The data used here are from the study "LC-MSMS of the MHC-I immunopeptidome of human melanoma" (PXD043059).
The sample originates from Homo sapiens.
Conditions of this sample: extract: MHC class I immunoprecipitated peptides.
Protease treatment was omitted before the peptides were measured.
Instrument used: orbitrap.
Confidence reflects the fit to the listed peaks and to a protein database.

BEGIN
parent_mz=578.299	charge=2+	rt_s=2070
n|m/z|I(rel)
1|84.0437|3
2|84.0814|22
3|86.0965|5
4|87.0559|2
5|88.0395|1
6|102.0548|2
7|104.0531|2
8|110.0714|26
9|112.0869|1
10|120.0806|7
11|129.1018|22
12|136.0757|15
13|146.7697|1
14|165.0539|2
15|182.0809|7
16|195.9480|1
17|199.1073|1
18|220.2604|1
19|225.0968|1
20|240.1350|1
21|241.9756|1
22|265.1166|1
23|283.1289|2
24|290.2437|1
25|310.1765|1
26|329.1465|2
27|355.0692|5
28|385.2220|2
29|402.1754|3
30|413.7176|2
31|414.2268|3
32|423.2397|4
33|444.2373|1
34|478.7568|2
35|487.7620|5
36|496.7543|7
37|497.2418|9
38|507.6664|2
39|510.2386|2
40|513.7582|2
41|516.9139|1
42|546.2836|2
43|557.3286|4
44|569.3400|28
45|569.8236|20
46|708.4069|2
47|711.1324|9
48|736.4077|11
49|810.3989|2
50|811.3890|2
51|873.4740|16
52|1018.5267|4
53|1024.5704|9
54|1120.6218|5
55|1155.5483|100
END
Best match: HSERLIHTY, probability 99%
Modifications: none; Calculated mass: 1154.5833 Da; Backbone bonds with an ion: 6 of 8; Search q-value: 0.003; From protein: PC-esterase domain-containing protein 1A (PCED1A, Q9H1Q7); Position in protein: 431-439; Organism: Homo sapiens; Order not shown by the fragments: E3-R4
Fragment matches: 84.0437 = E-H2O immonium; 86.0965 = L/I immonium; 102.0548 = E immonium; 110.0714 = H immonium; 112.0869 = R-NH3 immonium; 136.0757 = Y immonium; 182.0809 = y1; 225.0968 = b2; 265.1166 = y2-H2O; 283.1289 = y2; 402.1754 = y3-H2O; 478.7568 = b8-H2O^2; 487.7620 = b8^2; 510.2386 = b4; 736.4077 = b6; 873.4740 = b7; 1018.5267 = y8